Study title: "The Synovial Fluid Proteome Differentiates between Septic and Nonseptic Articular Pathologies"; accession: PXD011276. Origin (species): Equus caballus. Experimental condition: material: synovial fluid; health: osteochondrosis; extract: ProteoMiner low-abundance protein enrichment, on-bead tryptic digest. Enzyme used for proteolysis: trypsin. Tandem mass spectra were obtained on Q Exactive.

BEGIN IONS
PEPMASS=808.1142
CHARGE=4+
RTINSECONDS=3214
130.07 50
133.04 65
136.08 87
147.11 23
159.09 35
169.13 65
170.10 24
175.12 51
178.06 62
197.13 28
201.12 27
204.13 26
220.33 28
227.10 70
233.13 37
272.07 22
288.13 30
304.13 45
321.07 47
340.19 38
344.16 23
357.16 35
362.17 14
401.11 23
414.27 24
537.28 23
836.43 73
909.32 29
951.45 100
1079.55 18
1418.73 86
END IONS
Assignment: WTPYTEC[+57.0215]EEVC[+57.0215]C[+57.0215]PVPELKN[+0.9840]GEIFSQR (fairly high)
Modifications: carbamidomethylation on C7, carbamidomethylation on C11, carbamidomethylation on C12 and deamidation on N19; Theoretical neutral mass: 3228.4202 Da; Explained intensity: 52%; Bonds covered: 7 of 25; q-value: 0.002; Protein: Complement component 4 binding protein alpha (C4BPA, A0A3Q2HVB6); Protein's organism: Equus caballus
Annotated peaks: y8 at 951.45, imm Y at 136.08, y12 at 1418.73, y7 at 836.43, imm C(cam) at 133.04, y1 at 175.12, int PEL at 340.19, int C[+57.0215]PV at 357.16, imm W at 159.09, b2 at 288.13, y4 at 537.28, int TPY-H2O at 344.16, y9 at 1079.55, int TPY at 362.17